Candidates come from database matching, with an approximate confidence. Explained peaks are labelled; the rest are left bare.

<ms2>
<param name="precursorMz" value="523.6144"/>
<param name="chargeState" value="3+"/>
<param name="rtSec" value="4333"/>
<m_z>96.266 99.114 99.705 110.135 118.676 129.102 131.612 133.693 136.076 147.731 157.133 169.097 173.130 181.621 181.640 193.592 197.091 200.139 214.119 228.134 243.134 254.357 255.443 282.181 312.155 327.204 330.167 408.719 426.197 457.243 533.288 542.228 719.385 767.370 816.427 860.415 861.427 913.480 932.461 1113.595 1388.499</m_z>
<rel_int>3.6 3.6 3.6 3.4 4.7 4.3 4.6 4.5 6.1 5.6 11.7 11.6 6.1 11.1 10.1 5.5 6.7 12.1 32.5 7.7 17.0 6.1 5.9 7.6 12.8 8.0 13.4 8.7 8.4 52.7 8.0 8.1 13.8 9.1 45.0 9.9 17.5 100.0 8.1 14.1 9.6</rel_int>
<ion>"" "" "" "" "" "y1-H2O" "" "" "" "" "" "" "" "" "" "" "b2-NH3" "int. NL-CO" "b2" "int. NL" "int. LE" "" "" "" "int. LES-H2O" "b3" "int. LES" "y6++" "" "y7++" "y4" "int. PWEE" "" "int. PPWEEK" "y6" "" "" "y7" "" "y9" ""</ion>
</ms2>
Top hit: VNLESLPPWEEKK
Est. probability: 99%
Runners-up: none
Modifications: none
Elemental formula: C72H113N17O22
Calculated mass: 1567.8246 Da
Cleavages seen: 6 of 12
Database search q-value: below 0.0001
Neutral mass: 1567.821 Da

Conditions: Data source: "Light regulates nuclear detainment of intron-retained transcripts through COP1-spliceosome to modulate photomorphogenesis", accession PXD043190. This sample is of Arabidopsis thaliana origin. Recorded for this sample: genotype: DCS1 overexpression (YFP tag); treatment: immunoprecipitation bait DCS1 (YFP tag). Digestion: trypsin. Peptides were fragmented with HCD and the spectra were recorded on Orbitrap Fusion.